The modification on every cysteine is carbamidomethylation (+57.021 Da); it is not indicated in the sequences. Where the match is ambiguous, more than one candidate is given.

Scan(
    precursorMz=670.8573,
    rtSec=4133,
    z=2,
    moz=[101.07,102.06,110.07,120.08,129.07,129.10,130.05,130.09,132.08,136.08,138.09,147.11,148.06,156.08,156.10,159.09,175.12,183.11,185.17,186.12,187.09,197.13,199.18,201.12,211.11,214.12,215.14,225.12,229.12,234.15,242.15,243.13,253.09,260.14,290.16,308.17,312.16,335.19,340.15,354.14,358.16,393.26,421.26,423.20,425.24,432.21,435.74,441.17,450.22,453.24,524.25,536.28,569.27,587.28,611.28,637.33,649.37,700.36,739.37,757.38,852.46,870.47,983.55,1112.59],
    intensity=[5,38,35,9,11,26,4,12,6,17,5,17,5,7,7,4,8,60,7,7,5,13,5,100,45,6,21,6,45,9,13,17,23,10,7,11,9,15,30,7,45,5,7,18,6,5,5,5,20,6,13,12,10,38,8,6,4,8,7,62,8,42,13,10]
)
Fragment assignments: y1 at 147.11, y2 at 234.15, y3 at 335.19, y4 at 450.22, y5 at 587.28, y6 at 700.36, y7 at 757.38, y8 at 870.47, y8^2+ at 435.74, y9 at 983.55, y10 at 1112.59, b2 at 229.12, b3 at 358.16, y1-H2O at 129.10, y1-NH3 at 130.09, y4-H2O at 432.21, y5-H2O at 569.27, y7-H2O at 739.37, y8-H2O at 852.46, b2-H2O at 211.11, b3-H2O at 340.15, b4-H2O at 453.24, a1 at 102.06, a2 at 201.12, int EI-CO at 215.14, int EI-H2O at 225.12, int EI at 243.13, int HD at 253.09, int GLH at 308.17, int HDT at 354.14, int IGLH at 421.26, int GLHD at 423.20, int HDTS at 441.17, immonium H at 110.07
First choice: EVEIIGLHDTSK, probability 99%
Chemical formula: C58H97N15O21 | Matched intensity: 73% | Bonds covered: 10 of 11 | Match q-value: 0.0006 | Neutral mass: 1339.700 Da

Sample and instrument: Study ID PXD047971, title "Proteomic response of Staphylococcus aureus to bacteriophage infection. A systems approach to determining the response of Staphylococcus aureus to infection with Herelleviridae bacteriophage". In terms of species, the sample is from Staphylococcus aureus. Conditions of this sample: strain: SA191REV (sequence type 239); material: cells; medium: LB. The peptides come from proteins digested with trypsin. MS instrument: Q Exactive HF.